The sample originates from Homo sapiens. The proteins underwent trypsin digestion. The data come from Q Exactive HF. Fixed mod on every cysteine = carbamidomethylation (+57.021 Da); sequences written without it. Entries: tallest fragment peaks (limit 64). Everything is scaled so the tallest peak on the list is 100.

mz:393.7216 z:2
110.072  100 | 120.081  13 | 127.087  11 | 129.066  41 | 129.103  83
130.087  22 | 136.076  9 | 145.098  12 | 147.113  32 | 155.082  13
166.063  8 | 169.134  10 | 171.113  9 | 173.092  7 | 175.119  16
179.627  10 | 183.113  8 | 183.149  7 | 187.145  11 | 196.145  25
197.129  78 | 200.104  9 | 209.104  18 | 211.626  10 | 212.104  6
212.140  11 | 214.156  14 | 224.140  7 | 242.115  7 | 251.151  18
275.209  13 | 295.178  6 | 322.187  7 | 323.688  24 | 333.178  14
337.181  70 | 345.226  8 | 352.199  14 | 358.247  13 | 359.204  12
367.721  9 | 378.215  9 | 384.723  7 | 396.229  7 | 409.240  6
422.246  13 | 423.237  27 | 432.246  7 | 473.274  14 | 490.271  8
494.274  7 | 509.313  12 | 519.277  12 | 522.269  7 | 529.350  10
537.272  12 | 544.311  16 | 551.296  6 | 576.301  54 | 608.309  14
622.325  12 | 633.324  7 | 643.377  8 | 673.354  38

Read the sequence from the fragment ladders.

With a charge of 2+, the precursor at m/z 393.7216 amounts to 785.429 Da as a neutral molecule.

y series from the C-terminal end, starting value H2O + H+ (19.018):
y1 147.113: +128.095 = K
y? 333.178: +186.065 = a gap (could be W, or A + D, or E + G, in either order)
y? 432.246: +99.068 = V
y? 519.277: +87.031 = S
y? 576.301: +57.024 = G
y? 673.354: +97.053 = P
From: last y ion; to: whole peptide (MH+); difference: 113.08 = L/I

Sequence with mass gaps: LPGSV<gap 186.065>K. L = Leu or Ile.

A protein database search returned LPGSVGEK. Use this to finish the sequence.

GE weighs 186.064, for the gap of 186.065.
Total: 785.428 Da calculated, 785.429 Da from the precursor.

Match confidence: high
Ion assignments:
ion	m/z
y1-H2O	129.103
y1-NH3	130.087
y1	147.113
a2	183.149
int(PGS)	242.115
y3	333.178
y7++	337.181
y4	432.246
y5	519.277
y6	576.301
b7-H2O	622.325
y7	673.354